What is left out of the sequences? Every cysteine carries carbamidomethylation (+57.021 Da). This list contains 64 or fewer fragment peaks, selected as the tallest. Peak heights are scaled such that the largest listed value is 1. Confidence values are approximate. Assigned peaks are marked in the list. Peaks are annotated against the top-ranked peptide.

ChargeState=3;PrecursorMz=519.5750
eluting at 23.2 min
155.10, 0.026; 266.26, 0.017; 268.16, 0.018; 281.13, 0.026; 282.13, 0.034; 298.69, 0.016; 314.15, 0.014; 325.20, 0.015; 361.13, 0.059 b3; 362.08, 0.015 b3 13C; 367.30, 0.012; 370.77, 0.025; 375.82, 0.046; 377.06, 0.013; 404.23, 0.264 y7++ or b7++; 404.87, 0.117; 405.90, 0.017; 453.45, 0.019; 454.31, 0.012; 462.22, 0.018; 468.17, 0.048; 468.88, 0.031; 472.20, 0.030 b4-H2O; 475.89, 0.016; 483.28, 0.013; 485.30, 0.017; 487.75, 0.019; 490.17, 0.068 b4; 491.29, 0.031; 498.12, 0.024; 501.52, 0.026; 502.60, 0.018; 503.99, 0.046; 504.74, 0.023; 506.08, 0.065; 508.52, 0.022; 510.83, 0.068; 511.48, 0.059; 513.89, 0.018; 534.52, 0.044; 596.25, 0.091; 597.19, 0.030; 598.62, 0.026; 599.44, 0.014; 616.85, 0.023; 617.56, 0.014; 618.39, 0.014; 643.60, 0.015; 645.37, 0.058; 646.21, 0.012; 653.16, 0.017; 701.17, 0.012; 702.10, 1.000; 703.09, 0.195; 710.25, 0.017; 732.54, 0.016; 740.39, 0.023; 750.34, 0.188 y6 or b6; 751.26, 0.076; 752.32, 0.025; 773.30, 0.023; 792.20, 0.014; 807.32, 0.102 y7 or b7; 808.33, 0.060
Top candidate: CISEIFGTMLDDR - 95%
Theoretical neutral mass: 1555.7011 Da | Bonds covered: 2 of 12 | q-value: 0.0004 | Source protein: A disintegrin and metalloproteinase with thrombospondin motifs 20 (Adamts20, P59511)

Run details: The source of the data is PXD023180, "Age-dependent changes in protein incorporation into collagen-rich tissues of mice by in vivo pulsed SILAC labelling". Organism: Mus musculus. Sample conditions: treatment: pulsed SILAC heavy lysine diet. enzyme=trypsin. Precursor fragmentation: CID. Fragment m/z values are accurate only to about 0.5.